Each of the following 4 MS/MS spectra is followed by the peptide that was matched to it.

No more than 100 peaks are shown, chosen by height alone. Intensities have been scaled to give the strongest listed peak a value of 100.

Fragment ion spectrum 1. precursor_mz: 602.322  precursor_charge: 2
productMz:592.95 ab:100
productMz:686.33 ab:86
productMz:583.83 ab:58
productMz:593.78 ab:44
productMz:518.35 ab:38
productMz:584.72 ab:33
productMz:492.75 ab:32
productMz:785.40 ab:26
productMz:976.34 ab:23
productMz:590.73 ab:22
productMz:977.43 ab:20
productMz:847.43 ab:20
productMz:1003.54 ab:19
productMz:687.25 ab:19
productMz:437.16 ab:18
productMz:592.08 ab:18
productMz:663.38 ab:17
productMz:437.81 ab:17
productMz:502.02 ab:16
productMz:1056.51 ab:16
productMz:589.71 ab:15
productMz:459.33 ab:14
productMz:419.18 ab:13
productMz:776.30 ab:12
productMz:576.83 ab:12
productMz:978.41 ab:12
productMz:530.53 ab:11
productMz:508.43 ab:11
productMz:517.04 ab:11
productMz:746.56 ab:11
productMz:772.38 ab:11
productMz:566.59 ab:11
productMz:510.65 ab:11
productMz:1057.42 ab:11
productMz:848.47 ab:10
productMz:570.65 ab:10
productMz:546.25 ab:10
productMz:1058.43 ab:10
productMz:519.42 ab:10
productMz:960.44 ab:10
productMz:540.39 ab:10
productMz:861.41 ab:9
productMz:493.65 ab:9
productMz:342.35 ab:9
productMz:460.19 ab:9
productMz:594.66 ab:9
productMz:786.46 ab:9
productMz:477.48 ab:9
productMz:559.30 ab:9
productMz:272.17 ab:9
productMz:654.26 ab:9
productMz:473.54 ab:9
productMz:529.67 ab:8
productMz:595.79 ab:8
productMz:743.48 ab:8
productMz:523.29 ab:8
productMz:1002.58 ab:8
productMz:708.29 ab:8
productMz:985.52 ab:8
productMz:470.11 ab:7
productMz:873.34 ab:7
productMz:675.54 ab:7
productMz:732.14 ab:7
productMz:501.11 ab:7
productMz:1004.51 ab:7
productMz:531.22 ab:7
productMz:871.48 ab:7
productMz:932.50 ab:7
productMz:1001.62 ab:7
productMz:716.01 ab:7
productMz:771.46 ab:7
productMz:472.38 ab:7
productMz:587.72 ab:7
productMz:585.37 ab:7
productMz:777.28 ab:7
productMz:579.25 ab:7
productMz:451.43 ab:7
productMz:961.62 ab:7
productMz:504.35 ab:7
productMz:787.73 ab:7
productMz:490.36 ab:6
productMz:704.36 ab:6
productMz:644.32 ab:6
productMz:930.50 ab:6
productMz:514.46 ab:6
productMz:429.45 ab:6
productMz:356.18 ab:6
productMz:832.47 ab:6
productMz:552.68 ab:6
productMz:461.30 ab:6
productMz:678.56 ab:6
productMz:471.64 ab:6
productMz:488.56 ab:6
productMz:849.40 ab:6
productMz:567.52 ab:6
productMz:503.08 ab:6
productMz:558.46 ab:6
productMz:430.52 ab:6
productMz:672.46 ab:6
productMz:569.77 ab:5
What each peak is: 686.33: y6, 785.40: y7 +V, 932.50: y8 +F, 1003.54: y9 +A, 272.17: b3 +AEA, 419.18: b4 +F, 518.35: b5 +V, 930.50: b9, 356.18: y3-NH3, 985.52: y9-H2O, 592.95: precursor-H2O^2, 519.42: b5 isotope, 687.25: y6 isotope, 786.46: y7 isotope, 1004.51: y9 isotope
Peptide call: AEAFVPESVVR (firm, 99%)
Molecular formula: C54H86N14O17
Theoretical neutral mass: 1202.6295 Da
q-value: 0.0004
Organism: Ceratopteris richardii

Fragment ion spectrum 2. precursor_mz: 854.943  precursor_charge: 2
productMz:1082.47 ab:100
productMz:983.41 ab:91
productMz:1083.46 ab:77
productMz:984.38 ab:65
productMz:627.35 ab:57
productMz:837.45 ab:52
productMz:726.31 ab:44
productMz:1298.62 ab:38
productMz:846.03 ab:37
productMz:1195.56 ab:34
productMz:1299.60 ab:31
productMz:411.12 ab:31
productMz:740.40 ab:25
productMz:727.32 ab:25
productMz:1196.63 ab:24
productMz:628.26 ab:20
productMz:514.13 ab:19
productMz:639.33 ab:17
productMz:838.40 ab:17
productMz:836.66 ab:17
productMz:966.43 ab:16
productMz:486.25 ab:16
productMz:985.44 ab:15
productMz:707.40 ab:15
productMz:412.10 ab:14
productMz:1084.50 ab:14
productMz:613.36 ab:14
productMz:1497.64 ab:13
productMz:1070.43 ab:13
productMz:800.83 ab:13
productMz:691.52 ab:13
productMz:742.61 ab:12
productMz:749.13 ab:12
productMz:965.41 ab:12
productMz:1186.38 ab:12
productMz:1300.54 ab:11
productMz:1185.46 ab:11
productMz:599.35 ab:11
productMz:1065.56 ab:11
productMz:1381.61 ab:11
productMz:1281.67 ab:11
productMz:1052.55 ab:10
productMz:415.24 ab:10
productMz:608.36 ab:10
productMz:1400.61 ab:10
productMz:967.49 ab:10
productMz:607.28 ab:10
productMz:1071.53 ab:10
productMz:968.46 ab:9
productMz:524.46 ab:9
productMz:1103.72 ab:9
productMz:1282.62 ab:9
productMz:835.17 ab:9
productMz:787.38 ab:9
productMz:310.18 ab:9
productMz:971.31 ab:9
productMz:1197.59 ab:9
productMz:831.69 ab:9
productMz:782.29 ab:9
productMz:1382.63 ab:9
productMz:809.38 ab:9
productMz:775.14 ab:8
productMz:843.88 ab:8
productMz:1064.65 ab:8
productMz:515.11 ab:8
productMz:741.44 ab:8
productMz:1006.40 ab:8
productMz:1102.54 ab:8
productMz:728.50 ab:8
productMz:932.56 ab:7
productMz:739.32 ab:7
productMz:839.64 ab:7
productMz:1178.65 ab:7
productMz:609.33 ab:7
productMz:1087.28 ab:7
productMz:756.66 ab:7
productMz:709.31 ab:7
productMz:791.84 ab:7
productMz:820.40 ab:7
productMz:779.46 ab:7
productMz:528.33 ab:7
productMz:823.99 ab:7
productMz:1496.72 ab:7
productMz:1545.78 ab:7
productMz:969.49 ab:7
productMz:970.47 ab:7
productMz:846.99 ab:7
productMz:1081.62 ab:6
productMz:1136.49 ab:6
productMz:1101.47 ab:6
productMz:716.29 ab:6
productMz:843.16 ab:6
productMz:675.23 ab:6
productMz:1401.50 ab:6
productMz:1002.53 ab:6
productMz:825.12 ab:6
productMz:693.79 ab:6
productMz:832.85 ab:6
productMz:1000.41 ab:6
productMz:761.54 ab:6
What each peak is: 411.12: y3 +TYK, 639.33: y5 +DI, 740.40: y6 +T, 983.41: y8 +EN, 1082.47: y9 +V, 1195.56: y10 +L, 1381.61: y11 +W, 691.52: y11^2, 1496.72: y12 +D, 514.13: b4, 627.35: b5 +L, 726.31: b6 +V, 969.49: b8 +EN, 1070.43: b9 +T, 1185.46: b10 +D, 1298.62: b11 +I, 965.41: y8-H2O, 966.43: y8-NH3, 1178.65: y10-NH3, 709.31: b6-NH3, 837.45: b7-H2O, 1052.55: b9-H2O, 1281.67: b11-NH3, 1545.78: b13-NH3, 486.25: a4, 599.35: a5, 310.18: y2 or b3-H2O, 846.03: precursor-H2O^2, 515.11: b4 isotope, 628.26: b5 isotope, 727.32: b6 isotope, 741.44: y6 isotope, 838.40: b7-H2O isotope, 967.49: y8-NH3 isotope, 984.38: y8 isotope, 1071.53: b9 isotope, 1083.46: y9 isotope, 1196.63: y10 isotope, 1282.62: b11-NH3 isotope, 1299.60: b11 isotope
Peptide call: VLDWLVENTDITYK (firm, 99%)
Molecular formula: C79H121N17O25
Theoretical neutral mass: 1707.8720 Da
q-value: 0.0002
Organism: Ceratopteris richardii

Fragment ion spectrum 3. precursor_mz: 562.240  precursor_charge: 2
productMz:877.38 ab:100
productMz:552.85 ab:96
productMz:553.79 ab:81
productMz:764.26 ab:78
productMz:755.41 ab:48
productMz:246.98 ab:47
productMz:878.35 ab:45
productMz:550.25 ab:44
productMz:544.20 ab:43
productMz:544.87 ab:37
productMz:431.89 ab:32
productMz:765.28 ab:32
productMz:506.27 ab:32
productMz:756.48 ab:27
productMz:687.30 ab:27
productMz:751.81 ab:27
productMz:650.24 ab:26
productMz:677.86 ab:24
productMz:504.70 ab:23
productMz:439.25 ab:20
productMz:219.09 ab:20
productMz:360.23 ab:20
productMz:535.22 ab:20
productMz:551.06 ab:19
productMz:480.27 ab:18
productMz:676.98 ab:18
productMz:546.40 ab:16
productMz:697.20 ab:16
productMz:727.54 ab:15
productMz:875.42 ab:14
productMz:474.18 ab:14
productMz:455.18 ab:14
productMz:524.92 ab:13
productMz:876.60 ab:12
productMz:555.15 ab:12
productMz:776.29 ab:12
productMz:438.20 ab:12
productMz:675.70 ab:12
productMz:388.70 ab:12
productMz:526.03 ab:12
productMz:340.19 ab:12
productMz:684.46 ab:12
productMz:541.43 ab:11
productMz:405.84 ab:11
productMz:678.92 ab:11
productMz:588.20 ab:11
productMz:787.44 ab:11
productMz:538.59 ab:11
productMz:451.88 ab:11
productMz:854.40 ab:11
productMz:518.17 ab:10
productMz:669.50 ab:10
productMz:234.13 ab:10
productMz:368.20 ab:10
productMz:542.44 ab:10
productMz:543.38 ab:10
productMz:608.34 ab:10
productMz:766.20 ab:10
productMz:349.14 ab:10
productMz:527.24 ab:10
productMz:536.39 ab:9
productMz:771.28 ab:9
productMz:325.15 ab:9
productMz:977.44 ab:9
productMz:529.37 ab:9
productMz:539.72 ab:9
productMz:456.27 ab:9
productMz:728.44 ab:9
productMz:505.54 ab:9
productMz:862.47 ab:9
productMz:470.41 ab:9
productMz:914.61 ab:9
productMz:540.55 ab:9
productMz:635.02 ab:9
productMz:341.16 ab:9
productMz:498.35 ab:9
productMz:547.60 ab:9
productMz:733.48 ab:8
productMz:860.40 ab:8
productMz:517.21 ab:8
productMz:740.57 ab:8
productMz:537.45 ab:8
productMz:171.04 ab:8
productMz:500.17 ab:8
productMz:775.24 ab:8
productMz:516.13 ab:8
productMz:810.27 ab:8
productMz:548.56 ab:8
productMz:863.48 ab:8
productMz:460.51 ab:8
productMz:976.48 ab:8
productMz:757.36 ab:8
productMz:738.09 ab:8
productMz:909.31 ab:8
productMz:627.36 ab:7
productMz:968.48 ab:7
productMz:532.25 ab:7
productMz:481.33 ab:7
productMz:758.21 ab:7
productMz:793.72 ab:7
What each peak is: 234.13: y2 +SK, 349.14: y3 +D, 535.22: y4 +W, 650.24: y5 +D, 764.26: y6 +N, 877.38: y7 +L, 504.70: y8^2 +M, 246.98: b2 +DM, 360.23: b3 +L, 474.18: b4 +N, 775.24: b6 +DW, 517.21: y4-H2O, 518.17: y4-NH3, 219.09: a2, 552.85: precursor-H2O^2, 536.39: y4 isotope, 765.28: y6 isotope, 878.35: y7 isotope
Peptide call: DMLNDWDSK (firm, 99%)
Molecular formula: C47H70N12O18S
Theoretical neutral mass: 1122.4652 Da
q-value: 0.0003
Organism: Ceratopteris richardii

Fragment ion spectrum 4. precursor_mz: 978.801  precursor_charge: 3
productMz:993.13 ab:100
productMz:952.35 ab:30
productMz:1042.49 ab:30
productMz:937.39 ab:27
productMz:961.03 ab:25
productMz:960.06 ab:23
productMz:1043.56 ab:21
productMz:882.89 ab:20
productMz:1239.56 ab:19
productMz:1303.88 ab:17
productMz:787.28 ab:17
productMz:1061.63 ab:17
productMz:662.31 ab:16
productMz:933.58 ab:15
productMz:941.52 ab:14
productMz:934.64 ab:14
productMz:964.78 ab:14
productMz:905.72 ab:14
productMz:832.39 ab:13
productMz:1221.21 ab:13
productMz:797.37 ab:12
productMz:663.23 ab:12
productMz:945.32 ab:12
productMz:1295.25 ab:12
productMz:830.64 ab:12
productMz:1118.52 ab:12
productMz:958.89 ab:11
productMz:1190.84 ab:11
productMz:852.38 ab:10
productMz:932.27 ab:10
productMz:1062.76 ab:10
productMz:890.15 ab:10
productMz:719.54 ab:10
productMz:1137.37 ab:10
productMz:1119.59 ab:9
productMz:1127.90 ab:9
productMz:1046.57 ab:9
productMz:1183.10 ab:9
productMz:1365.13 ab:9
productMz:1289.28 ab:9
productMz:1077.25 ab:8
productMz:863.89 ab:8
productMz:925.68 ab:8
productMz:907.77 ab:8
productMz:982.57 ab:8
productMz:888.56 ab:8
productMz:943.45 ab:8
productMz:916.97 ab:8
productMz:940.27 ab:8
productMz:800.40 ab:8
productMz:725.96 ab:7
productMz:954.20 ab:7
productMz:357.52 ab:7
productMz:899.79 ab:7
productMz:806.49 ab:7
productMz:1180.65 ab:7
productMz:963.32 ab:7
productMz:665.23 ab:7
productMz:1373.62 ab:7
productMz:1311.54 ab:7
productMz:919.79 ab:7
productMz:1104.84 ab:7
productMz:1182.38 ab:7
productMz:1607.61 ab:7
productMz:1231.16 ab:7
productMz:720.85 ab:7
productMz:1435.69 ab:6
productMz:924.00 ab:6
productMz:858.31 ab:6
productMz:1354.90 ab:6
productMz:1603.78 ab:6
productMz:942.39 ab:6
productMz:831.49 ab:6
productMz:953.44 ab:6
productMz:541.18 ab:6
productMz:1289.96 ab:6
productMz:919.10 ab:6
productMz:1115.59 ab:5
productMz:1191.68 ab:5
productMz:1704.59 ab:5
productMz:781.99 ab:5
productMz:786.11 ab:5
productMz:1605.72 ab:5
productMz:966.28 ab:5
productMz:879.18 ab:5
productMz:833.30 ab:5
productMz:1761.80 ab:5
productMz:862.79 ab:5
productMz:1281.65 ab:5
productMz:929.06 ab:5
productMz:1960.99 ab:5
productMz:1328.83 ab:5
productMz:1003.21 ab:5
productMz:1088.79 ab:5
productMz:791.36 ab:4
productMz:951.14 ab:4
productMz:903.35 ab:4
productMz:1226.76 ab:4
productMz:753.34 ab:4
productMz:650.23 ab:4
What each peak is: 662.31: y6, 832.39: y8 +AV, 933.58: y9 +T, 1061.63: y11 +GA, 1190.84: y12 +E, 907.77: y26^3, 852.38: b8, 1226.76: b12, 1373.62: b13 +M(+15.99), 937.39: b17^2, 1137.37: b22^2, 1180.65: b23^2 +S, 1761.80: y17-H2O, 863.89: b16-H2O^2, 1221.21: b24-H2O^2, 833.30: y8 isotope, 1062.76: y11 isotope, 1191.68: y12 isotope
Peptide call: DVVKEPIAESSAM(+15.99)QDQEGATAVSVEEAK (firm, 99%)
Molecular formula: C121H200N32O50S
Theoretical neutral mass: 2933.3812 Da
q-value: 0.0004
Organism: Ceratopteris richardii

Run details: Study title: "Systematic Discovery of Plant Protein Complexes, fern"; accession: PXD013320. Origin (species): Ceratopteris richardii. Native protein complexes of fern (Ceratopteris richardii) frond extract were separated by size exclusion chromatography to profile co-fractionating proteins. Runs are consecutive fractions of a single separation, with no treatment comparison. Protease: trypsin. Instrument | Orbitrap Fusion. Expect fragment mass errors of up to 0.5 m/z.